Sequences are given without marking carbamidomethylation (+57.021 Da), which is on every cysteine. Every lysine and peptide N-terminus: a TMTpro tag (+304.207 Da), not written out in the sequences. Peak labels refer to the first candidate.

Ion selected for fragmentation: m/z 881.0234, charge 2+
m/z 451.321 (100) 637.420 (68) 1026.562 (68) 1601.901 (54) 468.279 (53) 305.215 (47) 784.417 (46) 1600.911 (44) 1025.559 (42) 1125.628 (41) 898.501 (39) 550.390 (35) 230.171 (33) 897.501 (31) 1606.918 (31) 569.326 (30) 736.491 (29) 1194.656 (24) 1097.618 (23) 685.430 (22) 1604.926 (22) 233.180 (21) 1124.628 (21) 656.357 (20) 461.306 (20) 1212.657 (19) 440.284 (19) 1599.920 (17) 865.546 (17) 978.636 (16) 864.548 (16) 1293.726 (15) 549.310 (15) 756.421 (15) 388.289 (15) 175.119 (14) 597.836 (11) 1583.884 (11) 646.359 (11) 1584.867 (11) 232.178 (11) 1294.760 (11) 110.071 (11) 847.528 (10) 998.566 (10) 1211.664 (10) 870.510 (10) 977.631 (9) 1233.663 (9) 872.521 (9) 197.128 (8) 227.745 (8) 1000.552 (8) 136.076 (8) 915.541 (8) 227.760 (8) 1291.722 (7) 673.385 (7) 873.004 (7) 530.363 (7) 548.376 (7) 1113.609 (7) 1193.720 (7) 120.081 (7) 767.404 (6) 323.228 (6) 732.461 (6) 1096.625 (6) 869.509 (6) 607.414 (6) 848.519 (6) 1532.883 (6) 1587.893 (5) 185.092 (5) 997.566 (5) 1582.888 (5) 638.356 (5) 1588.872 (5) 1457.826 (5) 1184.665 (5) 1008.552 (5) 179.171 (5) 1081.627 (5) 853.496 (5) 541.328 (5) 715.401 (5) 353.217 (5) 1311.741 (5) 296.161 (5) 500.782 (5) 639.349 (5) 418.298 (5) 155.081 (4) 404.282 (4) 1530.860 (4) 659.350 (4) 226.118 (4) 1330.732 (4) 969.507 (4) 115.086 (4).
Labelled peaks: 136.076 [Y immonium] | 305.215 [intact tag] | 440.284 [a1] | 451.321 [y1] | 468.279 [b1] | 541.328 [a2] | 550.390 [y2] | 569.326 [b2] | 637.420 [y3] | 656.357 [b3] | 736.491 [y4] | 756.421 [a4] | 784.417 [b4] | 847.528 [y5-NH3] | 864.548 [y5] | 865.546 [y5 M+1] | 869.509 [a5] | 897.501 [b5] | 977.631 [y6] | 997.566 [a6] | 1025.559 [b6] | 1124.628 [b7] | 1211.664 [b8]
Call: YTSQLQVSVK [99%]
Precursor mass error: -0.4 ppm | Protein: Centrosomal protein of 170 kDa protein B (CEP170B, Q9Y4F5) | Residues: 115-124 | Neutral mass: 1760.032 Da | Residues whose order the peaks leave open: none

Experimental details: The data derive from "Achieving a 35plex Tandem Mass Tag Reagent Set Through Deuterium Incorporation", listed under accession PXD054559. The sample was taken from Homo sapiens. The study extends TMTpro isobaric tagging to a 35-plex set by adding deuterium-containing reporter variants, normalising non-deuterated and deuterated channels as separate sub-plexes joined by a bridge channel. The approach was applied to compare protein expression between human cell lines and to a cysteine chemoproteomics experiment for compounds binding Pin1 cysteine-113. Experimental condition: material: cells. The proteins had been digested by trypsin. Spectra were acquired by HCD fragmentation.